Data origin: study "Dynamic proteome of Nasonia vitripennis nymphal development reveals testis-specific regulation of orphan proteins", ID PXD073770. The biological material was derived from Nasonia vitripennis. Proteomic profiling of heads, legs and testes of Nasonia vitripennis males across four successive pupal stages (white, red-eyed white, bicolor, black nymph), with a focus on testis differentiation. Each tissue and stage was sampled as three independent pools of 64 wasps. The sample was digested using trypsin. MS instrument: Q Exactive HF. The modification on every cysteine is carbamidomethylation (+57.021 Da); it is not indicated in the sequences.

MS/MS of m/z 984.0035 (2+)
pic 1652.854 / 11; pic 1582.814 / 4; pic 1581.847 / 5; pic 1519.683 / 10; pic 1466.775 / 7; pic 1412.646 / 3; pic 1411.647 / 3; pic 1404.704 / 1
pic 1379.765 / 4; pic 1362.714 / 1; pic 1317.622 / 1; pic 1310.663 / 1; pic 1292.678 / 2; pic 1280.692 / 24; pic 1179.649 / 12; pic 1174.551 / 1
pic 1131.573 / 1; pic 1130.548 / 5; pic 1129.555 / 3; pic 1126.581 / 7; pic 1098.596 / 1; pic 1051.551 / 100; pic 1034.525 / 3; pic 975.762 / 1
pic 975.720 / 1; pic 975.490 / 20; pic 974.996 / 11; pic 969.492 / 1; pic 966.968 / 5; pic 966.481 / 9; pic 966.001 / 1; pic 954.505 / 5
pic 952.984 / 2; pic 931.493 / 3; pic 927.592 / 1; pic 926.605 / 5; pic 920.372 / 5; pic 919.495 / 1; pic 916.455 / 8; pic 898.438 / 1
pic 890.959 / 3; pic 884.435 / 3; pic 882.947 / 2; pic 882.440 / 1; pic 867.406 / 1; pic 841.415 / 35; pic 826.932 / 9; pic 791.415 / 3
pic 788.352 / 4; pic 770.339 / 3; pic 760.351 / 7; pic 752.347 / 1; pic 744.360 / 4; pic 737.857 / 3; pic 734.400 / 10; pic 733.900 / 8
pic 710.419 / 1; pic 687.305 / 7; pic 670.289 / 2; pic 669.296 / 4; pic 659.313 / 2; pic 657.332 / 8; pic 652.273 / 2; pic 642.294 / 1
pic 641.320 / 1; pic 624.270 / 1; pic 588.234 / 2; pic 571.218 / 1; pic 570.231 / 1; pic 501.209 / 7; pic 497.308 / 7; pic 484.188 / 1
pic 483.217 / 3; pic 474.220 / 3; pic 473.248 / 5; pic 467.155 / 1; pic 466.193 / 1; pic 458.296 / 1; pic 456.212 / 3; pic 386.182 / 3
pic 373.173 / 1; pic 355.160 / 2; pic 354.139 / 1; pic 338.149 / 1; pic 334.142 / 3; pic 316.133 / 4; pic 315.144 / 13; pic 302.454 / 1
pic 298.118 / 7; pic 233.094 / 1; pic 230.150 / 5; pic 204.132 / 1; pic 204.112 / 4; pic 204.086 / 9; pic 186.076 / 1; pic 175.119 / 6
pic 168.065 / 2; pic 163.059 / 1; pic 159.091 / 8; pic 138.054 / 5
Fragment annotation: y1 (175.119); y4 (473.248); y6 (657.332); y7 (744.360); y8 (841.415); y9 (954.505); y10 (1051.551); y11 (1179.649); y12 (1280.692); y13 (1379.765); y14 (1466.775); y14^2 (733.900); y15 (1581.847); y15^2 (791.415); y16 (1652.854); y16^2 (826.932); y17^2 (890.959); b2 (315.144); b3 (386.182); b4 (501.209); b5 (588.234); b6 (687.305); b7 (788.352); b8 (916.455); b10 (1126.581); b12 (1310.663); y4-NH3 (456.212); y10-NH3 (1034.525); y13-NH3 (1362.714); y17-NH3^2 (882.440); b2-NH3 (298.118); b4-NH3 (484.188); b5-H2O (570.231); b5-NH3 (571.218); b6-H2O (669.296); b6-NH3 (670.289); b7-H2O (770.339); b8-H2O (898.438); b12-H2O (1292.678); a6 (659.313); a10 (1098.596); precursor-H2O^2 (974.996); precursor-NH3^2 (975.490); internal TK (230.150); internal ADSV (373.173); internal PSPNS (483.217); Imm-W (159.091); y14^2 13C (734.400); y17-NH3^2 13C (882.947)
Match: WQADSVTKPLPSPSPNSR [secure, 99%]
Monoisotopic mass: 1965.9908 Da; Residues the ladder does not order: P13-S14, P15-S17